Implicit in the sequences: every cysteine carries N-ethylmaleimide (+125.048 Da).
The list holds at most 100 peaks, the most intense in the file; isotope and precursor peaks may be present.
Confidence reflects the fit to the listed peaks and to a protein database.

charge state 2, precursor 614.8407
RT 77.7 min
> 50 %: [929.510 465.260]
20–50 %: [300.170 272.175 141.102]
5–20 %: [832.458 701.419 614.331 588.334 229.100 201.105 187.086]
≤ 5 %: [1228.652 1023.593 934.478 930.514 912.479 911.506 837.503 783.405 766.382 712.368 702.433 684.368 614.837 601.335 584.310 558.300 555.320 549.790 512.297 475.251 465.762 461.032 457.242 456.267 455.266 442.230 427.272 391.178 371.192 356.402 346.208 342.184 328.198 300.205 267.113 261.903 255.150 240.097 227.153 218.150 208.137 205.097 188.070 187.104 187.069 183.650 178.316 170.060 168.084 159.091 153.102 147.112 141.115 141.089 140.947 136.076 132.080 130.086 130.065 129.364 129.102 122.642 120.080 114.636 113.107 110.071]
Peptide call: LWPMILEQAK
Est. probability: 99%
Also possible: none
Modifications: none | Formula: C58H93N13O14S | Precursor mass error: -1.4 ppm | Protein: Acyl-CoA N-acyltransferase (FGENESH: predicted gene_3.40, A0A0K3CA32) | Protein positions: 386-395 | Protein's organism: Rhodotorula toruloides | Neutral mass: 1227.667 Da
Marked peaks: 129.102 y1-H2O, 130.086 y1-NH3, 147.112 y1, 159.091 W immonium, 201.105 internal-PM-CO, 218.150 y2, 229.100 internal-PM, 272.175 a2, 300.170 b2, 328.198 y3-H2O, 342.184 internal-PMI, 346.208 y3, 371.192 internal-LEQ, 442.230 internal-LEQA, 455.266 internal-PMIL, 456.267 internal-PMIL M+1, 457.242 y4-H2O, 465.260 y8^2, 465.762 y8^2 M+1, 475.251 y4, 549.790 y9-NH3^2, 558.300 y9^2, 584.310 internal-PMILE, 588.334 y5, 614.837 precursor^2, 701.419 y6, 712.368 internal-PMILEQ, 832.458 y7, 911.506 y8-H2O, 912.479 y8-NH3, 929.510 y8, 930.514 y8 M+1

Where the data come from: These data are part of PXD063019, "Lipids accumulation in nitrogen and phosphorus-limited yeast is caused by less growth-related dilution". The study's record names Yarrowia lipolytica and Rhodotorula toruloides. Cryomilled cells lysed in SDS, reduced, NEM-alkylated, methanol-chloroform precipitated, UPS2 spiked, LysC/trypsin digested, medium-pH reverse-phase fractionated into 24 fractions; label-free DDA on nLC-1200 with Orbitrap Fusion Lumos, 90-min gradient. Sample details: strain: IFO0880; material: cells; method: label-free data-dependent acquisition, Orbitrap Fusion Lumos. The digestion used trypsin. Fragmentation technique: HCD.